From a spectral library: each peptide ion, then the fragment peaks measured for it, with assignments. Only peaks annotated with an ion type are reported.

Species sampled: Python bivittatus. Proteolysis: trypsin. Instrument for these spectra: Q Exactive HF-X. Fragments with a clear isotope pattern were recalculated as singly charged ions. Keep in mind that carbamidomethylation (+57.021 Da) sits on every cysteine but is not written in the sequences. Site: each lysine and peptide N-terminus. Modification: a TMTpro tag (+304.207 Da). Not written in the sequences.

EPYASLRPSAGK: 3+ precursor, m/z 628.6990
305.214/11(tag ion) 406.262/8(a1) 434.257/35(b1) 451.320/7(y1) 508.341/5(y2) 694.372/6(b3) 763.463/22(y5) 765.410/5(b4) 902.539/5(y6-NH3) 1121.627/8(b7)
1450.836/38(y11) 1884.080/100(parent)
How sure: confident

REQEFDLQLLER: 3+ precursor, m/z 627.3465
120.081/47(F immonium) 175.119/100(y1) 305.214/30(tag ion) 530.330/20(y4) 658.388/18(y5) 771.473/82(y6) 886.500/22(y7) 1033.568/26(y8) 1109.554/87(b6) 1222.638/28(b7)
1322.702/17(a8) 1350.697/93(b8) 1419.714/16(y11) 1463.781/31(b9)
How sure: confident

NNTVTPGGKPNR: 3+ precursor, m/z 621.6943
175.119/6(y1) 386.215/6(y3) 419.257/5(b1) 533.301/6(b2) 616.019/3(parent-NH3 3+) 616.337/4(b3-H2O) 634.348/11(b3) 644.405/4(int KPN) 733.416/7(b4) 834.465/10(b5)
1012.586/6(y7-NH3) 1029.613/38(y7) 1130.660/17(y8) 1229.730/7(y9) 1330.775/4(y10) 1444.819/5(y11) 1477.859/3(b9) 1863.068/100(parent)
How sure: confident

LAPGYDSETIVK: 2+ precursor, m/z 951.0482
305.214/25(tag ion) 390.303/24(a1) 418.298/88(b1) 433.172/10(int PGYD) 451.320/67(y1) 461.340/8(a2) 489.335/100(b2) 550.388/36(y2) 663.472/18(y3) 764.520/17(y4)
806.473/6(b5) 921.499/9(b6) 980.594/12(y6) 981.597/14(y6 M+1) 1095.620/9(y7) 1137.574/13(b8) 1238.621/16(b9) 1315.705/6(y9) 1351.705/13(b10) 1394.748/6(y10-H2O)
1412.757/6(y10) 1450.776/15(b11)
How sure: confident

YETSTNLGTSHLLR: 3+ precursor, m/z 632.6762
110.071/21(H immonium) 175.119/25(y1) 216.098/9(int TN) 288.203/12(y2) 305.214/9(tag ion) 401.287/13(y3) 440.283/6(a1) 468.278/36(b1) 538.346/23(y4) 569.325/5(a2)
597.320/56(b2) 625.378/27(y5) 670.372/6(a3) 680.357/22(b3-H2O) 698.368/35(b3) 726.426/21(y6) 765.436/10(y7-H2O) 767.388/28(b4-H2O) 783.447/100(y7) 785.400/20(b4)
868.437/19(b5-H2O) 886.447/12(b5) 896.531/9(y8) 1000.489/23(b6) 1010.574/16(y9) 1111.622/5(y10)
How sure: confident